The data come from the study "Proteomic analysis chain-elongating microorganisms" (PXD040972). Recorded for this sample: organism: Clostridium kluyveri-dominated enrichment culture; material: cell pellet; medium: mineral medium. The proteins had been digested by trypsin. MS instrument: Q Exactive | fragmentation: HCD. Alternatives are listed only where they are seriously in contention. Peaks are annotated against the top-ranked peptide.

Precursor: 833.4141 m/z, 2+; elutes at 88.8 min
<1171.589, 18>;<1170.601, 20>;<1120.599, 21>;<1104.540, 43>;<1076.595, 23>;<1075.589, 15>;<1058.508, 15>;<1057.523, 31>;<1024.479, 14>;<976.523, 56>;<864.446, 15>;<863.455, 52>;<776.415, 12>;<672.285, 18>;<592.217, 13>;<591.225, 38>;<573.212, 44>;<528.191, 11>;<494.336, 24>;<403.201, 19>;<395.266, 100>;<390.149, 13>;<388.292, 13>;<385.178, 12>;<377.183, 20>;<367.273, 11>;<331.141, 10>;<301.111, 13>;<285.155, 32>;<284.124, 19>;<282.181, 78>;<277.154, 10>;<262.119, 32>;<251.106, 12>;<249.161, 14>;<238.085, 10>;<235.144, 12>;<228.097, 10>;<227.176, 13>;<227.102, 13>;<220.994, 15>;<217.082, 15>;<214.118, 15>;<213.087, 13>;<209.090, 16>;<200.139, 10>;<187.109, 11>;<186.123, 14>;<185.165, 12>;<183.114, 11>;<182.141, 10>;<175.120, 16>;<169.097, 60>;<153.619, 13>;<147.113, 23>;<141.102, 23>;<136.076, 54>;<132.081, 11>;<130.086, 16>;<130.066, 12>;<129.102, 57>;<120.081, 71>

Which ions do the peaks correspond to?
* 120.081 = Imm-F
* 129.102 = y1-H2O
* 976.523 = y9
* 863.455 = y8
* 573.212 = b5-H2O
* 591.225 = b5
* 147.113 = y1
* 672.285 = b6-H2O
* 130.086 = y1-NH3
* 1075.589 = y10
* 390.149 = b3
* 388.292 = y3
* 776.415 = y7

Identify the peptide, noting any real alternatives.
{"[Gln->pyro-Glu]-QMFNSVISSGEDIKK": 0.99}

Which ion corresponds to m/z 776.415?
Assignment for m/z 776.415: y7, i.e. the last 7 residues (SGEDIKK), charge 1+.

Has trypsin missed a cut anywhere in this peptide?
Missed cleavage count: 1; located after K14.

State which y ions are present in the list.
y1, y3, y7, y8, y9 and y10.